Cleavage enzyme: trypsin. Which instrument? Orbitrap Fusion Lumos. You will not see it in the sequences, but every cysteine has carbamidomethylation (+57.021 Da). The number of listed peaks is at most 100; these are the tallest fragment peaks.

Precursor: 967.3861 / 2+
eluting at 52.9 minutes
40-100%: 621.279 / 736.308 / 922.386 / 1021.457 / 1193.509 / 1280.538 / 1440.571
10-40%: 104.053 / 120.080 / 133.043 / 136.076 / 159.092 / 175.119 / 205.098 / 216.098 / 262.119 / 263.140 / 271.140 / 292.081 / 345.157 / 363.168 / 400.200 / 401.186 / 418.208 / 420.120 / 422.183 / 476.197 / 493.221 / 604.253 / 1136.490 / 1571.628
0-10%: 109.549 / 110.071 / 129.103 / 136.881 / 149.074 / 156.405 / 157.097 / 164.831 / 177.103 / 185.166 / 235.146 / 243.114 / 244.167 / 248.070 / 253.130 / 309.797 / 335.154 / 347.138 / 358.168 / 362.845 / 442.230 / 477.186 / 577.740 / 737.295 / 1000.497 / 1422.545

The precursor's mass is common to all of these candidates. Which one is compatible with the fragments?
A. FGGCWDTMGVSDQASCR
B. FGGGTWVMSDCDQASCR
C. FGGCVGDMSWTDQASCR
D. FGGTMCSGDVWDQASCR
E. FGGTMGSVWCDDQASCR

The answer is D. Looking at matched b and y ions, we get 9 for A, 8 for B, 8 for C, 16 for D and 11 for E.

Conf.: firm
Peaks accounted for: 104.053 immonium M; 120.080 immonium F; 133.043 immonium C(cam); 159.092 immonium W; 175.119 y1; 177.103 a2; 205.098 b2; 216.098 internal-GGT; 248.070 internal-CS; 262.119 b3; 292.081 internal-MC; 335.154 y2; 345.157 b4-H2O; 347.138 internal-GGTM; 363.168 b4; 401.186 internal-DVW; 420.120 internal-CSGD; 422.183 y3; 476.197 b5-H2O; 493.221 y4; 604.253 y5-NH3; 621.279 y5; 736.308 y6; 922.386 y7; 1021.457 y8; 1136.490 y9; 1193.509 y10; 1280.538 y11; 1422.545 y12-H2O; 1440.571 y12; 1571.628 y13